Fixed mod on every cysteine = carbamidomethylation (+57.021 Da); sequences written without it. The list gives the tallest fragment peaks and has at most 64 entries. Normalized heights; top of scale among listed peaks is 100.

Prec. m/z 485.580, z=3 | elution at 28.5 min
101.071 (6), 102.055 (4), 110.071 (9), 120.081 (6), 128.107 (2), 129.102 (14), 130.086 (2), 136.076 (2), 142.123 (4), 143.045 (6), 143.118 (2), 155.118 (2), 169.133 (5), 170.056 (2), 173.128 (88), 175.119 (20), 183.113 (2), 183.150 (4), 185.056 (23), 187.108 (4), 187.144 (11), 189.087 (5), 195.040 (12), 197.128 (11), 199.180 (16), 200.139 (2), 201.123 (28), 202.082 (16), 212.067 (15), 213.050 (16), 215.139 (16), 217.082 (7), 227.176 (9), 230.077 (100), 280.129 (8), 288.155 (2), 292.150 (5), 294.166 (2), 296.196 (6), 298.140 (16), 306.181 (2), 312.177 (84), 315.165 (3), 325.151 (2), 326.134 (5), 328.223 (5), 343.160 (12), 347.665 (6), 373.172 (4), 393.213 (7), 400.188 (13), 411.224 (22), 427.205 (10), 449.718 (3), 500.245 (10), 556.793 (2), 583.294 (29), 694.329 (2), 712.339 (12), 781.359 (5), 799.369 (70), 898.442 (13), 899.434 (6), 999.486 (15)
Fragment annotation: 175.119 y(1), 312.177 y(2), 427.205 y(3), 583.294 y(5), 292.150 y(5)^2+, 712.339 y(6), 799.369 y(7), 400.188 y(7)^2+, 898.442 y(8), 449.718 y(8)^2+, 999.486 y(9), 500.245 y(9)^2+, 556.793 y(10)^2+, 230.077 b(2), 343.160 b(3), 294.166 y(2)-H2O, 694.329 y(6)-H2O, 347.665 y(6)-H2O^2+, 781.359 y(7)-H2O, 212.067 b(2)-H2O, 213.050 b(2)-NH3, 325.151 b(3)-H2O, 326.134 b(3)-NH3, 202.082 a(2), 315.165 a(3), 173.128 int(TV-CO), 183.113 int(TV-H2O), 187.108 int(VS), 187.144 int(IT-CO), 189.087 int(SE-CO), 197.128 int(IT-H2O), 199.180 int(LI-CO), 201.123 int(TV), 215.139 int(IT), 217.082 int(SE), 227.176 int(LI), 288.155 int(TVS), 328.223 int(LIT), 373.172 int(VSEG), 102.055 Imm-E, 110.071 Imm-H
Rank 1: DNLITVSEGVDHR (99%)
Chemical formula: C60H99N19O23 | Calculated mass: 1453.7161 Da | Explained intensity: 81% | Bond coverage: 10 of 12 | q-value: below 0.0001 | Protein match: Inosine-5'-monophosphate dehydrogenase (guaB, A0A0H3C768) | Organism: Caulobacter vibrioides

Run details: The sample material stems from Caulobacter vibrioides. Sample details: strain: NA1000 derivative; material: cells; extract: anti-FLAG co-immunoprecipitation after formaldehyde crosslinking. The proteins were cleaved with trypsin. Fragmentation: HCD; instrument: Q Exactive Plus.